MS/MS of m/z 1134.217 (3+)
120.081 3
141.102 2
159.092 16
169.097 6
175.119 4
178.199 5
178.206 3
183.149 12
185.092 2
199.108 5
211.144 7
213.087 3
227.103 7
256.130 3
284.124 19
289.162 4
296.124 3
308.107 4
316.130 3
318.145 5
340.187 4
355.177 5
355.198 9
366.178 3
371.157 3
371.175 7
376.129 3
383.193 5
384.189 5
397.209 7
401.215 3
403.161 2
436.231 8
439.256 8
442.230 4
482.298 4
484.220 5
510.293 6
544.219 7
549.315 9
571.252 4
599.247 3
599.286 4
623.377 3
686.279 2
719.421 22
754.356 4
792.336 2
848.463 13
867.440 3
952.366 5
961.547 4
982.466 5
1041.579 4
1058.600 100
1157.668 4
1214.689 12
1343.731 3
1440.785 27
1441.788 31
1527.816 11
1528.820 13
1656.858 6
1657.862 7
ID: FC(cam)TPASQC(cam)PIIDPAWESPEGVPIEGIIFGGR (very high, 99%)
Modified residues: carbamidomethylation on C2 and carbamidomethylation on C8
Molecular formula: C153H230N38O46S2
Calculated monoisotopic mass: 3399.6268 Da
Backbone bonds with an ion: 17 of 30
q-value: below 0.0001
Source protein: Phosphoenolpyruvate carboxykinase, cytosolic [GTP] (Pck1, Q9Z2V4)
Location: 406-436
Protein's organism: Mus musculus
Precursor neutral mass: 3399.629 Da
Residues whose order the peaks leave open: F1-C2, T3-Q7, P9-W15, G25-I26
Fragment assignments: 175.119 (y1), 289.162 (y3), 436.231 (y4), 549.315 (y5), 719.421 (y7), 848.463 (y8), 961.547 (y9), 1058.600 (y10), 1157.668 (y11), 1214.689 (y12), 1343.731 (y13), 1440.785 (y14), 1527.816 (y15), 1656.858 (y16), 308.107 (b2), 792.336 (b7), 952.366 (b8), 1041.579 (y10-NH3), 141.102 (PA-CO internal), 169.097 (PA internal), 183.149 (PI-CO internal), 185.092 (SP internal), 199.108 (TP internal), 211.144 (PI internal), 213.087 (DP internal), 227.103 (PE internal), 256.130 (PAS internal), 284.124 (DPA internal), 316.130 (WE internal), 340.187 (PIE internal), 355.177 (PAW internal), 371.157 (SPEG internal), 371.175 (C(cam)PI internal), 376.129 (SQC(cam) internal), 383.193 (PEGV internal), 384.189 (PASQ internal), 397.209 (IDPA internal), 403.161 (WES internal), 439.256 (PIID internal), 484.220 (PAWE internal), 510.293 (PIEGI internal), 544.219 (PASQC(cam) internal), 571.252 (PAWES internal), 623.377 (PIEGII internal), 120.081 (imm. F), 159.092 (imm. W), 1441.788 (y14 M+1), 1528.820 (y15 M+1), 1657.862 (y16 M+1)

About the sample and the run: The sample under study is from Mus musculus. The digesting enzyme was trypsin. Spectra were recorded on Orbitrap Fusion Lumos using HCD fragmentation.